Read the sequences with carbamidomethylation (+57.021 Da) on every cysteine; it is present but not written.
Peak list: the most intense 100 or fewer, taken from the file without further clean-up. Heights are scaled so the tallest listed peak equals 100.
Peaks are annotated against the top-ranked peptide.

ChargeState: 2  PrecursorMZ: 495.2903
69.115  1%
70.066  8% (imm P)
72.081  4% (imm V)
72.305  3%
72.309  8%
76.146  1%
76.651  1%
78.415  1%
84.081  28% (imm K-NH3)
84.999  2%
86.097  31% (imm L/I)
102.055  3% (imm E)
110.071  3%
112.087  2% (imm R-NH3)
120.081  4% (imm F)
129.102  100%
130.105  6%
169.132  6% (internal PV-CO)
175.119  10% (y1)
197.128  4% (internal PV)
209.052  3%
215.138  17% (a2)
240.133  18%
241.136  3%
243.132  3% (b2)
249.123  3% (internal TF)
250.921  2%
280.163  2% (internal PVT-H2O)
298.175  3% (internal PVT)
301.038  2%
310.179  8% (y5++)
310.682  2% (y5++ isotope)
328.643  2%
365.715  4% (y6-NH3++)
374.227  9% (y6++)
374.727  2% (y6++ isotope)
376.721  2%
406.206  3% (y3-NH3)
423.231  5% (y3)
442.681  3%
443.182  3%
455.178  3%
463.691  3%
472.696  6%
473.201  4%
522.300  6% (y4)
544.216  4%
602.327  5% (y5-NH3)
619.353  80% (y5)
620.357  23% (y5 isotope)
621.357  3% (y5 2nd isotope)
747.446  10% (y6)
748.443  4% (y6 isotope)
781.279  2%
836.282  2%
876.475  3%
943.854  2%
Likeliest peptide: LEKPVTFR
P(correct): 99%
Alternatives: nothing close
PTMs: none
Mass error: -4.6 ppm
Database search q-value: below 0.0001
Protein's organism: Nitrospira moscoviensis
Measured neutral mass: 988.566 Da

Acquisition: Species sampled: Nitrospira moscoviensis. Experimental condition: run type: fraction series; strain: M-1; genome: NZ_CP011801.1; material: cells; medium: NOB mineral salts medium with nitrite; setting: membrane bioreactor, steady state; extract: soluble protein fraction, high pH reversed-phase fractionated; fraction: high pH fraction 8. The peptides come from proteins digested with trypsin. For these measurements the instrument was Q Exactive.